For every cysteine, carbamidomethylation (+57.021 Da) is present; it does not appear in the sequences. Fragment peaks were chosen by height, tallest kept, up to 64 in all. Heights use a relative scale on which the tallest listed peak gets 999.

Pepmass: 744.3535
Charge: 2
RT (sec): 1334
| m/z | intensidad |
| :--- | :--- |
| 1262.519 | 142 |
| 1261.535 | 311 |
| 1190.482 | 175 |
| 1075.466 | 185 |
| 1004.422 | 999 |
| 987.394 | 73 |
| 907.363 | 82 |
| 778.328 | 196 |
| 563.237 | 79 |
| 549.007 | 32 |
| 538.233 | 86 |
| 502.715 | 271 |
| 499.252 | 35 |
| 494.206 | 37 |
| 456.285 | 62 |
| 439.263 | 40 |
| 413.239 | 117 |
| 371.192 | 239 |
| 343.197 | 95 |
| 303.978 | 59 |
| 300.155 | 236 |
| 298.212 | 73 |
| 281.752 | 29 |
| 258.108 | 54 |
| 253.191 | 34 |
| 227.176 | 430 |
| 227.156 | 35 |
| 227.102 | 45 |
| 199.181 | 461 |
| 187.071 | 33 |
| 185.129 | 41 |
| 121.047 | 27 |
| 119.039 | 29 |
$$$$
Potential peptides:
  ILADAPESQNNCR: very high
Matched intensity: 87% | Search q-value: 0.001 | Source protein: Stimulator of interferon genes protein (STING1, Q86WV6) | Residues: 298-310 | Species: Homo sapiens | Measured neutral mass: 1486.692 Da | Stretches of unproven order: S8-Q9, N10-R13
Labelled peaks: 1004.422 y8, 199.181 a2, 227.176 b2, 1261.535 y11, 502.715 y8^2, 371.192 int. LADA, 300.155 int. LAD, 778.328 y6, 1075.466 y9, 1190.482 y10, 413.239 b4, 538.233 y9^2, 907.363 y7, 563.237 y4, 987.394 y8-NH3, 298.212 b3, 258.108 int. ADA, 227.102 int. PE, 185.129 int. LA, 494.206 y8-NH3^2, 187.071 int. AD

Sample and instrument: Source organism: Homo sapiens. Peptides were produced with trypsin as the protease. Run on Q Exactive, fragmented with HCD.